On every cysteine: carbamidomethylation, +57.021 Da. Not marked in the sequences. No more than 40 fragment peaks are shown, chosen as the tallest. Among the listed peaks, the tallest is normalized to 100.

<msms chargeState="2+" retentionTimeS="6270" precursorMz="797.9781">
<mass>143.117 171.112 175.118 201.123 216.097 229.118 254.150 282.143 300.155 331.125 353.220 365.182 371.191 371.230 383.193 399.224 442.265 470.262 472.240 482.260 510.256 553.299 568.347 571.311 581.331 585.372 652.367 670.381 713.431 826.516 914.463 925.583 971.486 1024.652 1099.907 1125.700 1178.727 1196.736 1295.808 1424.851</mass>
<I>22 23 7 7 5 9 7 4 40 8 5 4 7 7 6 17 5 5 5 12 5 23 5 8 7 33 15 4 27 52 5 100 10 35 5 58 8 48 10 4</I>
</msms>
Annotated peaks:
585.37	y5
713.43	y6 +Q
826.52	y7 +I
925.58	y8 +V
1024.65	y9 +V
1125.70	y10 +T
1196.74	y11 +A
1295.81	y12 +V
1424.85	y13 +E
171.11	b2 +AV
300.16	b3 +E
399.22	b4 +V
470.26	b5 +A
571.31	b6 +T
670.38	b7 +V
568.35	y5-NH3
1178.73	y11-H2O
282.14	b3-H2O
553.30	b6-H2O
652.37	b7-H2O
143.12	a2
371.23	a4
442.27	a5
201.12	int(TV)
229.12	int(VE)
First choice: AVEVATVVIQPSVLR(me)
Match confidence: less likely

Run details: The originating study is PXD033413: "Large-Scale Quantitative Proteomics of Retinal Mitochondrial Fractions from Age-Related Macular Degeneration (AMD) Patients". Source organism: Homo sapiens. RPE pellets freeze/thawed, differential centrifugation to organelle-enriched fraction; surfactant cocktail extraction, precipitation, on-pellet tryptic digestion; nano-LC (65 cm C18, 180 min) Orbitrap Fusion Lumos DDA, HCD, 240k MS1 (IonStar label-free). The sample: material: retinal pigment epithelium, organelle-enriched fraction; clinical group: no AMD (Minnesota Grading System stage 1). Protease used: trypsin. Analysis was carried out on Orbitrap Fusion Lumos.